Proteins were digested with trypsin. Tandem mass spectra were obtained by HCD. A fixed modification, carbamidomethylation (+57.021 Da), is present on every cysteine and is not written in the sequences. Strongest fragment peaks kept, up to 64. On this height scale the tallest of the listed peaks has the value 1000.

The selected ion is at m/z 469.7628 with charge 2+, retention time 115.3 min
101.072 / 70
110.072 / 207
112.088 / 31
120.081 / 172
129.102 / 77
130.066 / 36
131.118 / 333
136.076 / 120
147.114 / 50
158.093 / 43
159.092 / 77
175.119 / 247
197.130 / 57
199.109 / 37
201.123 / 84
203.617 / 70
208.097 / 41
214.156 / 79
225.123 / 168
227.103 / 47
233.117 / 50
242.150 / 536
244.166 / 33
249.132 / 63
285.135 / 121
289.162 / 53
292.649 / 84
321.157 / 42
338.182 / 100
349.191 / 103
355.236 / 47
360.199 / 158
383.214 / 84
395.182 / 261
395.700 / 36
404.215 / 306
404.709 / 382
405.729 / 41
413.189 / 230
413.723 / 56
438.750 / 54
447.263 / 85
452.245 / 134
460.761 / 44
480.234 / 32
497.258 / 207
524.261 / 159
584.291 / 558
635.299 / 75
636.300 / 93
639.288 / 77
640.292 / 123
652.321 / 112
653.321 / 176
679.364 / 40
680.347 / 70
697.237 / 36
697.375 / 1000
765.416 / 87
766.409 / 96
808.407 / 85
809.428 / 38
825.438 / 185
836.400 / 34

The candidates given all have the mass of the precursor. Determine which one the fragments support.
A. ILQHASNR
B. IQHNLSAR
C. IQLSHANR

Option: C; peptide: IQLSHANR. Matched b and y ions stand at 6 for A, 5 for B and 12 for C.

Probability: 99%
Annotated peaks:
- 101.072: imm. Q
- 110.072: imm. H
- 112.088: imm. R-NH3
- 158.093: y1-NH3
- 175.119: y1
- 201.123: int. LS
- 214.156: a2
- 225.123: b2-NH3
- 242.150: b2
- 249.132: y4 2+
- 289.162: y2
- 292.649: y5 2+
- 338.182: int. LSH
- 349.191: y6 2+
- 355.236: b3
- 360.199: y3
- 404.215: y7-H2O 2+
- 404.709: y7-NH3 2+
- 460.761: p-H2O 2+
- 480.234: y4-NH3
- 497.258: y4
- 584.291: y5
- 679.364: y6-H2O
- 680.347: y6-NH3
- 697.375: y6
- 808.407: y7-NH3
- 825.438: y7